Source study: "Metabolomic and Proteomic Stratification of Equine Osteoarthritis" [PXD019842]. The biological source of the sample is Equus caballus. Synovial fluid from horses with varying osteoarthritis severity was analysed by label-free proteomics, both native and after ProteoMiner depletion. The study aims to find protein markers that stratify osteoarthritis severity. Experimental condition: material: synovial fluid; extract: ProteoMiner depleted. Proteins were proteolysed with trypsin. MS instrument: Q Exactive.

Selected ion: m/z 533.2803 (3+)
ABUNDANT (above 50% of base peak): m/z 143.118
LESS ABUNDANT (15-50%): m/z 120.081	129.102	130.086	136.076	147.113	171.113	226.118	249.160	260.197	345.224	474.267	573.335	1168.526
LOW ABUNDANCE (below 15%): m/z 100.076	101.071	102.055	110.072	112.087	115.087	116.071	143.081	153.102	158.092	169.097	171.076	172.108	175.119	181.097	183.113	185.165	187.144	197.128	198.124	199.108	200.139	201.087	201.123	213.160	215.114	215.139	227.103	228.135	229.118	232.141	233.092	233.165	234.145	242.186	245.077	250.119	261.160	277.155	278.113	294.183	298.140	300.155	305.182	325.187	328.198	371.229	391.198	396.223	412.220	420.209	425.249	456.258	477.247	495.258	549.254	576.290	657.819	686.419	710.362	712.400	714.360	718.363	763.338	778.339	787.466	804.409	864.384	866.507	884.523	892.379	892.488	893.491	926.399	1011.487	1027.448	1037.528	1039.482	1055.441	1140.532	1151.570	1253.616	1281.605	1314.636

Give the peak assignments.
147.113 -> y1, 260.197 -> y2, 718.363 -> y6, 1037.528 -> y8, 1151.570 -> y9, 576.290 -> y9^2, 1314.636 -> y10, 657.819 -> y10^2, 714.360 -> y11^2, 171.113 -> b2, 129.102 -> y1-18, 130.086 -> y1-17, 242.186 -> y2-18, 371.229 -> y3-18, 153.102 -> b2-18, 143.118 -> a2, 391.198 -> int LYN, 102.055 -> E immonium, 112.087 -> R-17 immonium, 136.076 -> Y immonium

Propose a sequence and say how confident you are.
AVLYNYREAEELK (confidence 99%)
Likely interfering peptide: KAPQVSTPTLVEIGR/3 at m/z 532.64, with 175.119 -> y1, 200.139 -> b2, 232.141 -> y2, 345.224 -> y3, 425.249 -> b4, 474.267 -> y4, 573.335 -> y5, 686.419 -> y6, 712.400 -> b7, 787.466 -> y7, 884.523 -> y8